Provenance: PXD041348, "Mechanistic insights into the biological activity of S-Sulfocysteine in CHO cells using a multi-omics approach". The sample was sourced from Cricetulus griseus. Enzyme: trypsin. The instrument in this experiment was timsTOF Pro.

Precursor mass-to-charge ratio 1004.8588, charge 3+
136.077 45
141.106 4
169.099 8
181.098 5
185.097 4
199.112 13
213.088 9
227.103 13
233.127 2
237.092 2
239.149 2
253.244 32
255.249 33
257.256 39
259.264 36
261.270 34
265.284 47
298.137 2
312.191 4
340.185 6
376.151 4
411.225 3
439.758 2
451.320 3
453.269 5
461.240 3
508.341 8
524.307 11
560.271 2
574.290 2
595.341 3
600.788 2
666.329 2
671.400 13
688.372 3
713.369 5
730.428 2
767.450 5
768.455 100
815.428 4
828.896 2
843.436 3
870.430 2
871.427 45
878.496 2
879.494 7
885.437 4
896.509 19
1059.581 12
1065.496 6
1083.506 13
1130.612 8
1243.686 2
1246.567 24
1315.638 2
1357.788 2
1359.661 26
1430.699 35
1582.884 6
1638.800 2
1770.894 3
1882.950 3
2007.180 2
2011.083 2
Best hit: [+304.2071]-TFC[+57.0215]GTPDYIAPEIIAYQPYGK[+304.2071]
Reliability: almost certain
PTMs: a TMTpro tag on the N-terminus, carbamidomethylation on C3 and a TMTpro tag on K21
Formula: C128[13C]14H212N26[15N]4O39S
Precursor error: -1.8 ppm
Share of listed intensity explained: 58%
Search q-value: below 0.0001
Precursor neutral mass: 3011.555 Da
Order not fixed by the main ion series: T1-C3, G4-T5, P6-D7, P11-I13
Fragment assignments: 136.077 = immonium Y; 213.088 = int PD; 227.103 = int PE; 298.137 = int APE; 340.185 = int PEI; 376.151 = int PDY; 411.225 = int IAPE; 451.320 = y1; 453.269 = int PEII; 508.341 = y2; 524.307 = int PEIIA; 560.271 = int PDYIA; 671.400 = y3; 713.369 = b3; 768.455 = y4; 843.436 = a5; 871.427 = b5; 879.494 = y5-NH3; 896.509 = y5; 1059.581 = y6; 1065.496 = b7-H2O; 1083.506 = b7; 1130.612 = y7; 1243.686 = y8; 1246.567 = b8; 1359.661 = b9; 1430.699 = b10; 1582.884 = y11; 1638.800 = b12-H2O; 1882.950 = b14